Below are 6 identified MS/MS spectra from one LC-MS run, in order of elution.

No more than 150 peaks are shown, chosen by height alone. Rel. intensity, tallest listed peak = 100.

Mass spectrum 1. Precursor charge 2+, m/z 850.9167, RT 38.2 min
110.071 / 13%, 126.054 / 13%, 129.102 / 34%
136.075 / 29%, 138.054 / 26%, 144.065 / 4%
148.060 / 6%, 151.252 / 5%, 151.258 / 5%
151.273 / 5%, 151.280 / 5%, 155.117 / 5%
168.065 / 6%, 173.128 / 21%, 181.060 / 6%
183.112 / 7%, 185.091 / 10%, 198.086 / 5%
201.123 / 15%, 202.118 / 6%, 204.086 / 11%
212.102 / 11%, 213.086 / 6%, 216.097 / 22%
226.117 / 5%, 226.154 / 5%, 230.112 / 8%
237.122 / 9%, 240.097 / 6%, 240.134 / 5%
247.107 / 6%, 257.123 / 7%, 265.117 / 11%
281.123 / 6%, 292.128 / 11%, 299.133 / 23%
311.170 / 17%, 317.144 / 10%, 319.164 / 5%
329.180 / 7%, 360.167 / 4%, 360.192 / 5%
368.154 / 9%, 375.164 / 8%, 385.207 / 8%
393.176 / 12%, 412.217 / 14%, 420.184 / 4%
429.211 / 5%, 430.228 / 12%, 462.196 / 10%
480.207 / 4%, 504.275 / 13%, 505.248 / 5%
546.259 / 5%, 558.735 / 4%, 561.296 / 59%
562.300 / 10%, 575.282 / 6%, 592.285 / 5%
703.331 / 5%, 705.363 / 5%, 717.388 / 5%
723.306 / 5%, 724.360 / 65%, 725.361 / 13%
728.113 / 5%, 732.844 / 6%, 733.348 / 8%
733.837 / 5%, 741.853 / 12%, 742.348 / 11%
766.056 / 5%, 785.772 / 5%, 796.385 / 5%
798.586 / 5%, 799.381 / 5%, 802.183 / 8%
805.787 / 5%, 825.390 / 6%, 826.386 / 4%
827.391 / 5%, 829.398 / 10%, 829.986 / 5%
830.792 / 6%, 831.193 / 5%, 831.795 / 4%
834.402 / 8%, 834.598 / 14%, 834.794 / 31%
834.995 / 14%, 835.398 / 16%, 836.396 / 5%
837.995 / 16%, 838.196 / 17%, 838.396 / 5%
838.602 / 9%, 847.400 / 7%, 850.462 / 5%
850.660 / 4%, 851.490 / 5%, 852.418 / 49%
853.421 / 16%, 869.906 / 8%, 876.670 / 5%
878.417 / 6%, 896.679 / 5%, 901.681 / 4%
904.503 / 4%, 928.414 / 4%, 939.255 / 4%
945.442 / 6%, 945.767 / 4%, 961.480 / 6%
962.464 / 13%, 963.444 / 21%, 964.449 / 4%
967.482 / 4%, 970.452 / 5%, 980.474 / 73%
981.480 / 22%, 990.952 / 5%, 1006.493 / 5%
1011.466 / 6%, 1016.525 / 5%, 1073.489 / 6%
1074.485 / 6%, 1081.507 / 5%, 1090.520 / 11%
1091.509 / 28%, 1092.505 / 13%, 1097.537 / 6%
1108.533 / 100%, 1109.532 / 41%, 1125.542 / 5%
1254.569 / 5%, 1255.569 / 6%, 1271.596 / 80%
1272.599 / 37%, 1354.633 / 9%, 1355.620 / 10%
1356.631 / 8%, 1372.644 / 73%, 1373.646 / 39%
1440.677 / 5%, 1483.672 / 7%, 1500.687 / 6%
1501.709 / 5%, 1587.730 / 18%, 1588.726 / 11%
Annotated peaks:
  136.075 imm Y
  148.060 y1+
  173.128 a2+
  183.112 b2-H2O+
  198.086 int. SQ-H2O
  201.123 b2+
  202.118 int. QT-CO
  212.102 int. QT-H2O
  216.097 int. SQ
  230.112 int. QT
  237.122 int. TY-CO
  247.107 int. TY-H2O
  257.123 int. QQ
  265.117 int. TY
  292.128 int. YQ
  299.133 int. SQT-H2O
  311.170 b3-H2O+
  317.144 int. SQT
  329.180 b3+
  375.164 int. QTY-H2O
  393.176 int. QTY
  412.217 b4-H2O+
  420.184 int. YQQ
  430.228 b4+
  480.207 int. SQTY
  504.275 y4+
  505.248 int. QYGR
  546.259 y9-NH3++
  561.296 y5+
  562.300 y5+ isotope
  575.282 b5-H2O+
  724.360 y6+
  725.361 y6+ isotope
  741.853 y12-H2O++
  742.348 y12-H2O++ isotope
  834.402 y7-H2O+
  835.398 y7-NH3+
  836.396 y7-NH3+ isotope
  962.464 y8-H2O+
  963.444 y8-NH3+
  964.449 y8-NH3+ isotope
  980.474 y8+
  981.480 y8+ isotope
  1090.520 y9-H2O+
  1091.509 y9-NH3+
  1092.505 y9-NH3+ isotope
  1108.533 y9+
  1109.532 y9+ isotope
  1254.569 y10-NH3+
  1255.569 y10-NH3+ isotope
  1271.596 y10+
  1272.599 y10+ isotope
  1354.633 y11-H2O+
  1355.620 y11-NH3+
  1356.631 y11-NH3+ isotope
  1372.644 y11+
  1373.646 y11+ isotope
  1440.677 b12+
  1483.672 y12-NH3+
  1587.730 y13+
  1588.726 y13+ isotope
Ranked matches:
  ISQTYQQQYGRSLE - high, 99%
Bonds covered: 11 of 13

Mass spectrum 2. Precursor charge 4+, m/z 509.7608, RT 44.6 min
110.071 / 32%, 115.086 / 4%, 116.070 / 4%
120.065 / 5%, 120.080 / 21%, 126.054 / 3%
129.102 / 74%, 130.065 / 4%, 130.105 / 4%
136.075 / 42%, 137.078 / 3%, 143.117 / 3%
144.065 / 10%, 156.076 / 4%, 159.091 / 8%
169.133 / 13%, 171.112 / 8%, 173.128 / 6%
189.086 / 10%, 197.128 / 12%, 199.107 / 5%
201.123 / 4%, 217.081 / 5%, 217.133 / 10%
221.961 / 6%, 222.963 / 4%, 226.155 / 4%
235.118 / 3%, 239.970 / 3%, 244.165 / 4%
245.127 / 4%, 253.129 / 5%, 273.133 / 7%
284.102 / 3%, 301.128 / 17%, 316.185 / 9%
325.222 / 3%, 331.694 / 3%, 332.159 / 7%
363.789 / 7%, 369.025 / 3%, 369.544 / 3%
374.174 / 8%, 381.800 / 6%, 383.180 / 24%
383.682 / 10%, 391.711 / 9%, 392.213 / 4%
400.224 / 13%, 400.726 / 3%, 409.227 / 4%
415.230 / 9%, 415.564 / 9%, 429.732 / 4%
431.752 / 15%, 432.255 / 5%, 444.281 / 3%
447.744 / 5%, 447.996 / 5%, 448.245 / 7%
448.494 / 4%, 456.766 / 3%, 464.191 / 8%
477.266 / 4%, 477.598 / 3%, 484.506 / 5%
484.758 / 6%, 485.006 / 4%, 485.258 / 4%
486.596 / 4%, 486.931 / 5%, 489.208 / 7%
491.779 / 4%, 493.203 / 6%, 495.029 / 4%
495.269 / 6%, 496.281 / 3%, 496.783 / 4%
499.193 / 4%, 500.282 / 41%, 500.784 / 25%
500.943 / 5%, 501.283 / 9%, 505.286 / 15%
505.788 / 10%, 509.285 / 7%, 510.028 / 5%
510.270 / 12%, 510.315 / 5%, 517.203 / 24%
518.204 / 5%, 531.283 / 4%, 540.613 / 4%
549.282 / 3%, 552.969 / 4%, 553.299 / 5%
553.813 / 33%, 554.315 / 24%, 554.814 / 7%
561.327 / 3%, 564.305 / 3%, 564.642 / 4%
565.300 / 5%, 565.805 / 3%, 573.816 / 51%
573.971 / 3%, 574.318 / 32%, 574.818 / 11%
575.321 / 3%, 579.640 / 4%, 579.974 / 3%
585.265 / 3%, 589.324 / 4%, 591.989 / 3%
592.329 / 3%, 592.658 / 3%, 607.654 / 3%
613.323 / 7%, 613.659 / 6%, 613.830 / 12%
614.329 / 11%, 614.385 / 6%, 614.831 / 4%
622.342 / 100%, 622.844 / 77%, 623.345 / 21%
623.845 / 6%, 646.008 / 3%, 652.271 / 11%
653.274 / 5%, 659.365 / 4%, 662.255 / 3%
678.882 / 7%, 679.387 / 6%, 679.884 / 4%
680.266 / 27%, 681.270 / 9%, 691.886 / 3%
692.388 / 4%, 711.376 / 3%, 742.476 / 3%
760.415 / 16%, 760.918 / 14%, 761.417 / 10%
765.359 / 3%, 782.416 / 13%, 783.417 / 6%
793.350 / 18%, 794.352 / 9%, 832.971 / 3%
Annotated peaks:
  110.071 imm H
  120.080 imm F
  136.075 imm Y
  137.078 imm Y isotope
  156.076 y1+
  173.128 int. SL-CO
  189.086 a2+
  201.123 int. SL
  217.081 b2+
  217.133 int. PF-CO
  235.118 y2-H2O+
  245.127 int. PF
  253.129 y2+
  273.133 int. YH-CO
  301.128 int. YH
  332.159 int. PFS
  391.711 y6-NH3++
  392.213 y6-NH3++ isotope
  400.224 y6++
  400.726 y6++ isotope
  409.227 y3+
  415.230 y10+++
  415.564 y10+++ isotope
  456.766 y7++
  464.191 int. YHY
  489.208 a4+
  499.193 b4-H2O+
  500.282 y8++
  500.784 y8++ isotope
  501.283 y8++ 2nd isotope
  517.203 b4+
  518.204 b4+ isotope
  552.969 y13+++
  553.299 y13+++ isotope
  565.300 y9-NH3++
  565.805 y9-NH3++ isotope
  573.816 y9++
  574.318 y9++ isotope
  574.818 y9++ 2nd isotope
  575.321 y9++ 3rd isotope
  613.830 y10-NH3++
  614.329 y10-NH3++ isotope
  614.831 y10-NH3++ 2nd isotope
  622.342 y10++
  622.844 y10++ isotope
  623.345 y10++ 2nd isotope
  623.845 y10++ 3rd isotope
  652.271 a5+
  653.274 a5+ isotope
  662.255 b5-H2O+
  678.882 y11++
  679.387 y11++ isotope
  679.884 y11++ 2nd isotope
  680.266 b5+
  681.270 b5+ isotope
  760.415 y12++
  760.918 y12++ isotope
  761.417 y12++ 2nd isotope
  765.359 a6+
  782.416 y6-NH3+
  783.417 y6-NH3+ isotope
  793.350 b6+
  794.352 b6+ isotope
Ranked matches:
  DTYHYLPFSLPHRRPH - high, 99%
Bonds covered: 12 of 15

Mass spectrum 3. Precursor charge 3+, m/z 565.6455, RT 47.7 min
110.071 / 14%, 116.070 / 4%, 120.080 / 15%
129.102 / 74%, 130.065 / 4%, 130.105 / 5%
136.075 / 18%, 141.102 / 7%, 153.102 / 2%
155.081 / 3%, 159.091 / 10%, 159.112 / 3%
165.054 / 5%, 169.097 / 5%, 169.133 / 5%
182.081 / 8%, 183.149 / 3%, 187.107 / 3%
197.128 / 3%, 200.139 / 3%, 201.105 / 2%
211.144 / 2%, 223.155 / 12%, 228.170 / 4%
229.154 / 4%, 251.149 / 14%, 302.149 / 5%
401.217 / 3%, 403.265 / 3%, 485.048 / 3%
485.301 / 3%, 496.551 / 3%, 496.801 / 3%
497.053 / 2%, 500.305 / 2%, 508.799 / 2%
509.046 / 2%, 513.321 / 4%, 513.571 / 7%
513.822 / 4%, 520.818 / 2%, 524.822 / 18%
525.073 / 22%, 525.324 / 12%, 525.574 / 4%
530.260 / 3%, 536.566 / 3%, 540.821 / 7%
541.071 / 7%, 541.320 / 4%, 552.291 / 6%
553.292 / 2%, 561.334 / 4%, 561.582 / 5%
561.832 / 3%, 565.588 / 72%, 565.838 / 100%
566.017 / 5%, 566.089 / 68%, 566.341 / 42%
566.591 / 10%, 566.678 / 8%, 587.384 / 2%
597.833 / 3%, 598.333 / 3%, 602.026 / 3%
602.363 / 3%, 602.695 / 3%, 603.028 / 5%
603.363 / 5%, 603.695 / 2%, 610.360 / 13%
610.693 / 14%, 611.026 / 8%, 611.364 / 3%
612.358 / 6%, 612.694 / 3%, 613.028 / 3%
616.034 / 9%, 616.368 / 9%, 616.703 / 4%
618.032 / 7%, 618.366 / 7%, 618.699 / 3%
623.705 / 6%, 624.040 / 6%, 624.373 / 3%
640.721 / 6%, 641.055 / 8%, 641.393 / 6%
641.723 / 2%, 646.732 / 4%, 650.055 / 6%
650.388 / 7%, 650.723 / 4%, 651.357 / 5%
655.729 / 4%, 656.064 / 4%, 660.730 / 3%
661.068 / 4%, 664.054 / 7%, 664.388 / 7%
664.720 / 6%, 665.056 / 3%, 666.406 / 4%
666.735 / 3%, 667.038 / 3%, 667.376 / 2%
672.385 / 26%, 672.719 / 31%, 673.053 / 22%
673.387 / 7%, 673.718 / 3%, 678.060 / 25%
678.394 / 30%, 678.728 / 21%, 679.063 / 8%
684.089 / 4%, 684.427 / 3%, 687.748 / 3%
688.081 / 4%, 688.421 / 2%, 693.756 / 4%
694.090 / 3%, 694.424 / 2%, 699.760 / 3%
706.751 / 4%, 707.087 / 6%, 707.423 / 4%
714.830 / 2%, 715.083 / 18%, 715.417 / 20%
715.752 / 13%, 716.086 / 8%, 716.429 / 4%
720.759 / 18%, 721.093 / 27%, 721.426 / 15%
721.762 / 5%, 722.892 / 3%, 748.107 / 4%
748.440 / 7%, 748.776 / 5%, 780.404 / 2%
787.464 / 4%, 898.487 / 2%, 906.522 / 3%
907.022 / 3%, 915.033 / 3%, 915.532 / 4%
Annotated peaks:
  110.071 imm H
  120.080 imm F
  187.107 y2-NH3+
  223.155 a2+
  251.149 b2+
  403.265 y4+
  552.291 b5+
  553.292 b5+ isotope
  587.384 y6+
  651.357 b6+
  716.429 y7+
  722.892 y14++
  780.404 b7+
  787.464 y8+
  898.487 y9-NH3+
  915.532 y9+
Ranked matches:
  HLPGFVEQAEALKAKG - high, 99%
Bonds covered: 8 of 15

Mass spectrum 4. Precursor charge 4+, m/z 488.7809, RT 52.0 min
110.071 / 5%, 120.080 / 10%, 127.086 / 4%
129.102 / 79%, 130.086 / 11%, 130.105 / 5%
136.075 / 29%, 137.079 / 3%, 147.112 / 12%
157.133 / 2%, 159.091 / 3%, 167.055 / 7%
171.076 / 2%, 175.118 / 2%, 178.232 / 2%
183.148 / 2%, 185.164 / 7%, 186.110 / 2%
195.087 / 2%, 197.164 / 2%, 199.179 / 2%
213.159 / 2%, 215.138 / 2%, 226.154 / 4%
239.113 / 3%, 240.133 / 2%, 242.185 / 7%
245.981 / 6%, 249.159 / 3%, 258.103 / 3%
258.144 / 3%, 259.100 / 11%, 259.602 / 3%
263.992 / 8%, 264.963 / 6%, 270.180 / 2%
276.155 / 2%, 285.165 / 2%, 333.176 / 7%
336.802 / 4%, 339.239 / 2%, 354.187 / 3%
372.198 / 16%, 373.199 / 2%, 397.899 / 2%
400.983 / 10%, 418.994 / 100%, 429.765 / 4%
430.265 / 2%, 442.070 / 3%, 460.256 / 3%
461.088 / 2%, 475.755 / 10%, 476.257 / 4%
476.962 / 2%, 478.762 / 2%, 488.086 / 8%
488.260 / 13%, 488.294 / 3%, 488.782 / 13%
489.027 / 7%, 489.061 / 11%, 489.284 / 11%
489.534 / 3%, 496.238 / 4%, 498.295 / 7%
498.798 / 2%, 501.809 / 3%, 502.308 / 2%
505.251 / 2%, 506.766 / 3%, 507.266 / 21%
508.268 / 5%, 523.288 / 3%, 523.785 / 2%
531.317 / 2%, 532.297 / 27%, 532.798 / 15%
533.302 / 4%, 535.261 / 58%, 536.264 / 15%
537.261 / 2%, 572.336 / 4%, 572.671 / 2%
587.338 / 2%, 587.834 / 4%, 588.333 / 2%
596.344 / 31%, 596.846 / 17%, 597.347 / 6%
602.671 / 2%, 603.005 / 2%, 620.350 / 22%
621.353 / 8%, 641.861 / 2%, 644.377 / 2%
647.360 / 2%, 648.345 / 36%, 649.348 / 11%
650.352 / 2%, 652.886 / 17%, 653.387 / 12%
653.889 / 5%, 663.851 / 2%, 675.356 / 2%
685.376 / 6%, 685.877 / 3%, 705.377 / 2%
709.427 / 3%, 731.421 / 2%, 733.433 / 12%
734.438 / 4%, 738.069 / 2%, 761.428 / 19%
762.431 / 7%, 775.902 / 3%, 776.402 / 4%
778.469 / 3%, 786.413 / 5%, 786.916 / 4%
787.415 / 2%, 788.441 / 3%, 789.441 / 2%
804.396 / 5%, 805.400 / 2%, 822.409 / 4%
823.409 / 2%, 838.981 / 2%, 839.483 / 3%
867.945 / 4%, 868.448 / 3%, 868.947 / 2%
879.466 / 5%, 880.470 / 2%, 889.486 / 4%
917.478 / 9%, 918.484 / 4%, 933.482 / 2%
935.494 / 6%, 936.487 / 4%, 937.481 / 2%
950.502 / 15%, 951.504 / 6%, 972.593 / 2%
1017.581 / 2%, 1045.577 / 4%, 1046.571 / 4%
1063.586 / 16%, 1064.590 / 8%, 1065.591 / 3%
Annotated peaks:
  129.102 y1-H2O+
  130.086 y1-NH3+
  130.105 y1-H2O+ isotope
  136.075 imm Y
  137.079 imm Y isotope
  147.112 y1+
  242.185 int. LK
  258.144 y2-H2O+
  276.155 y2+
  285.165 b3+
  333.176 y3+
  354.187 b4-H2O+
  372.198 b4+
  373.199 b4+ isotope
  397.899 y10+++
  475.755 y8++
  476.257 y8++ isotope
  488.782 parent++++
  496.238 y4+
  501.809 b9++
  502.308 b9++ isotope
  507.266 a5+
  508.268 a5+ isotope
  523.288 y9-H2O++
  523.785 y9-H2O++ isotope
  532.297 y9++
  532.798 y9++ isotope
  533.302 y9++ 2nd isotope
  535.261 b5+
  536.264 b5+ isotope
  587.338 y10-H2O++
  587.834 y10-NH3++
  588.333 y10-NH3++ isotope
  596.344 y10++
  596.846 y10++ isotope
  597.347 y10++ 2nd isotope
  602.671 b16+++
  603.005 b16+++ isotope
  620.350 a6+
  621.353 a6+ isotope
  644.377 y11-NH3++
  648.345 b6+
  649.348 b6+ isotope
  650.352 b6+ 2nd isotope
  652.886 y11++
  653.387 y11++ isotope
  653.889 y11++ 2nd isotope
  709.427 y12++
  733.433 a7+
  734.438 a7+ isotope
  761.428 b7+
  762.431 b7+ isotope
  838.981 b15++
  839.483 b15++ isotope
  879.466 y7+
  880.470 y7+ isotope
  933.482 y8-NH3+
  950.502 y8+
  951.504 y8+ isotope
  1045.577 y9-H2O+
  1063.586 y9+
  1064.590 y9+ isotope
  1065.591 y9+ 2nd isotope
Ranked matches:
  RGASYILKLANRLYGEK - high, 99%
Bonds covered: 12 of 16

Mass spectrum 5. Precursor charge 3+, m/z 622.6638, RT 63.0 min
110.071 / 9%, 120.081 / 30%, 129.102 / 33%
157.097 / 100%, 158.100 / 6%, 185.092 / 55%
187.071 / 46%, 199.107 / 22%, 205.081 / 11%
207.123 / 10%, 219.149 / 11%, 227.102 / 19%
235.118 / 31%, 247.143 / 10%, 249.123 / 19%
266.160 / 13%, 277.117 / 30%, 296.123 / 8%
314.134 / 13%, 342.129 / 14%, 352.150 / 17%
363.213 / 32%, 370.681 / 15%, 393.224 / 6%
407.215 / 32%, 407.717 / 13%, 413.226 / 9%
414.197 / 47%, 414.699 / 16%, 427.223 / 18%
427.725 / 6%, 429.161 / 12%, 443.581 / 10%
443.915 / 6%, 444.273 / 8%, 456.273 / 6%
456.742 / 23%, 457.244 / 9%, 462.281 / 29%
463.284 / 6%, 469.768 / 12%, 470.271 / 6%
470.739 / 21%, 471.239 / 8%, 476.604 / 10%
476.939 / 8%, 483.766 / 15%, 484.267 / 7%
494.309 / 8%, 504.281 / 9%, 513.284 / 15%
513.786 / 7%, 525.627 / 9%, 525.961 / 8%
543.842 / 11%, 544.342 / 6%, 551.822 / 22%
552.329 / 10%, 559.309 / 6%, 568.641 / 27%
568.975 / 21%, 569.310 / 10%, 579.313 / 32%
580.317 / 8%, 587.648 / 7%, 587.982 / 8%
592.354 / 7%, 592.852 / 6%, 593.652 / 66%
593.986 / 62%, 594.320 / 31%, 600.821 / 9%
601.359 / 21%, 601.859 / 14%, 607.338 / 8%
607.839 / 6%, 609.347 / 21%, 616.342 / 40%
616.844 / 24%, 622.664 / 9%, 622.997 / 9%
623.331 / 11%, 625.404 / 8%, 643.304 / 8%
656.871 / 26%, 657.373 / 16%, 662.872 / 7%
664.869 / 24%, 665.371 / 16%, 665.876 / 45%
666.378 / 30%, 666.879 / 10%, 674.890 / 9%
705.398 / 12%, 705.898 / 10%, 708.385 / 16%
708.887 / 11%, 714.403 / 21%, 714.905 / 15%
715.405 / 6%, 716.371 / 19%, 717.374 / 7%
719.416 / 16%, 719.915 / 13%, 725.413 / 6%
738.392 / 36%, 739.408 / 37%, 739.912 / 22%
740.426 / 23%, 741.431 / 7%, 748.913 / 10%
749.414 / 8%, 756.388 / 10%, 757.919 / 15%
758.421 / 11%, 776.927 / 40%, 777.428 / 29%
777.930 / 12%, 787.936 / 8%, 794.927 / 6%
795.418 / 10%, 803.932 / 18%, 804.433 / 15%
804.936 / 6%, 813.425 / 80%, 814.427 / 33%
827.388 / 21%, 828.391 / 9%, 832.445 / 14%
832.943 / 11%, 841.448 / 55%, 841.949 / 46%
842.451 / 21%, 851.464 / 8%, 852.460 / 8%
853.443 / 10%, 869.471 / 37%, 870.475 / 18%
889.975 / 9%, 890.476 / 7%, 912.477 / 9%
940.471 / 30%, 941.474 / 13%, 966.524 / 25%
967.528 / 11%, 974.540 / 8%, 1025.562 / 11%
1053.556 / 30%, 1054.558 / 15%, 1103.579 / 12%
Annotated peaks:
  110.071 imm H
  120.081 imm F
  157.097 a2+
  158.100 a2+ isotope
  185.092 b2+
  187.071 y2-H2O+
  199.107 int. PE-CO
  205.081 y2+
  207.123 int. PH-CO
  219.149 int. VF-CO
  227.102 int. PE
  235.118 int. PH
  247.143 int. VF
  249.123 int. FE-CO
  266.160 int. HK
  277.117 int. FE
  296.123 b3-H2O+
  314.134 b3+
  342.129 int. PED
  352.150 y3+
  363.213 int. PHK
  407.215 y7++
  407.717 y7++ isotope
  414.197 b7++
  414.699 b7++ isotope
  429.161 b4+
  462.281 int. PHKV
  463.284 int. PHKV isotope
  470.739 b8++
  471.239 b8++ isotope
  504.281 int. KVFE
  579.313 y5+
  580.317 y5+ isotope
  593.652 y15+++
  593.986 y15+++ isotope
  594.320 y15+++ 2nd isotope
  609.347 int. PHKVF
  622.664 parent+++
  622.997 parent+++ isotope
  623.331 parent+++ 2nd isotope
  662.872 y11++
  708.385 b12++
  708.887 b12++ isotope
  716.371 y6+
  717.374 y6+ isotope
  719.416 y12++
  719.915 y12++ isotope
  738.392 int. PHKVFE
  748.913 b13-H2O++
  749.414 b13-H2O++ isotope
  757.919 b13++
  758.421 b13++ isotope
  776.927 y13++
  777.428 y13++ isotope
  777.930 y13++ 2nd isotope
  795.418 y7-H2O+
  813.425 y7+
  814.427 y7+ isotope
  827.388 b7+
  828.391 b7+ isotope
  832.445 y14-H2O++
  832.943 y14-H2O++ isotope
  841.448 y14++
  841.949 y14++ isotope
  842.451 y14++ 2nd isotope
  889.975 y15++
  890.476 y15++ isotope
  912.477 a8+
  940.471 b8+
  941.474 b8+ isotope
  1025.562 a9+
  1053.556 b9+
  1054.558 b9+ isotope
Ranked matches:
  SPEDLERLLPHKVFEG - high, 99%
Bonds covered: 13 of 15

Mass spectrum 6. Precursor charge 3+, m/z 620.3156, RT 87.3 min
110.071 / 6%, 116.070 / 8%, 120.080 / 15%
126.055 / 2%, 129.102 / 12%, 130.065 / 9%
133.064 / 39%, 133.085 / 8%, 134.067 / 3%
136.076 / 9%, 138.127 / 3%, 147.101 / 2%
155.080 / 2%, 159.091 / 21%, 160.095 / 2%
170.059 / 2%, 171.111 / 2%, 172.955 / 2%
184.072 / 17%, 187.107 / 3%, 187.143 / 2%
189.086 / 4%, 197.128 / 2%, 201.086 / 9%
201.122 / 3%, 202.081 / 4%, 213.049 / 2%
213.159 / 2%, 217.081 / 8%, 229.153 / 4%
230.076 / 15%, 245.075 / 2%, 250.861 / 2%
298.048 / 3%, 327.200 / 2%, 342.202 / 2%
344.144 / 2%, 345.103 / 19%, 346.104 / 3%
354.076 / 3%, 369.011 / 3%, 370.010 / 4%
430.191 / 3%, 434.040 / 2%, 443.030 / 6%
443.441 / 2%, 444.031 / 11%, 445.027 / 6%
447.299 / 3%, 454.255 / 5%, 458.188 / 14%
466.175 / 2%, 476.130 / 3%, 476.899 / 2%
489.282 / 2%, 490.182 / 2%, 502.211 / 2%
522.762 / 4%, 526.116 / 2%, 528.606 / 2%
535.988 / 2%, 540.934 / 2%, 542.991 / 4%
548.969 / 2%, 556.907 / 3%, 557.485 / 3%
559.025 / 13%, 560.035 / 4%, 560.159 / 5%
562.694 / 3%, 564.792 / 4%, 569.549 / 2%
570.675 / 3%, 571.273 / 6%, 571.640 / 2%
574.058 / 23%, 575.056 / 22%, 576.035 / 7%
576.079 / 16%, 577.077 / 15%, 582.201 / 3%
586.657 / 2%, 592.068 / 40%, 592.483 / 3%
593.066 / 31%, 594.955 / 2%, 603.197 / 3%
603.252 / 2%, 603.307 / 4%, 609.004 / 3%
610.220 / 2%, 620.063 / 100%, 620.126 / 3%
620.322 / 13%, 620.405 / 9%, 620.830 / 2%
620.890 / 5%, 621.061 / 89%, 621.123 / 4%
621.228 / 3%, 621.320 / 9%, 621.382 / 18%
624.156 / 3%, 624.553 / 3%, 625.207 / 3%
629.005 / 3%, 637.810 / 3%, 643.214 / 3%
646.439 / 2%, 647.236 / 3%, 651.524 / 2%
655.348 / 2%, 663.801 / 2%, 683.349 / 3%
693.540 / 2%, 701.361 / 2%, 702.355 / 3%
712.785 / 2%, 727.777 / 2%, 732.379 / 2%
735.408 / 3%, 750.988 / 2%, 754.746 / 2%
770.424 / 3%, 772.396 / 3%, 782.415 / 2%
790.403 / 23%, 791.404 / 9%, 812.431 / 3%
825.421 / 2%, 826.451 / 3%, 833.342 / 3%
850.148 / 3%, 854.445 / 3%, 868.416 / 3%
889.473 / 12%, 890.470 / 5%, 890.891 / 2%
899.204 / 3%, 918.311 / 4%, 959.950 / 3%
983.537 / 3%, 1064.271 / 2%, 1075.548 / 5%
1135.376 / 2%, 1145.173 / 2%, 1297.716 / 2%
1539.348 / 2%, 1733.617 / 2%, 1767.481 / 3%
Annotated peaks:
  159.091 imm W
  160.095 imm W isotope
  201.086 y2-H2O+
  202.081 a2+
  213.049 b2-NH3+
  230.076 b2+
  327.200 int. IVN
  342.202 int. DII
  344.144 int. DDI
  345.103 b3+
  346.104 b3+ isotope
  430.191 a4+
  458.188 b4+
  571.273 b5+
  772.396 y7-H2O+
  790.403 y7+
  791.404 y7+ isotope
  889.473 y8+
  890.470 y8+ isotope
  1075.548 y9+
Ranked matches:
  NDDIIVNWVNRTLSEA - fairly high, 90%
Bonds covered: 7 of 15

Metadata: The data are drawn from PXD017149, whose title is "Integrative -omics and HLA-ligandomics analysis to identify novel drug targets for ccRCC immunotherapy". Biological source: Homo sapiens. HLA class I (W6/32) and class II (Tü39, L243) peptide complexes immunoaffinity purified from tissue; peptides analysed by reversed-phase nanoLC-MS/MS on LTQ Orbitrap, five technical replicates per sample; Proteome Discoverer search, unspecific cleavage, 5% FDR. Sample details: material: tumor tissue; clinical group: clear cell renal cell carcinoma; extract: HLA class II peptides (Tü39 and L243 immunoprecipitation). The peptides were measured without protease digestion. Mass spectrometer LTQ Orbitrap, fragmentation HCD.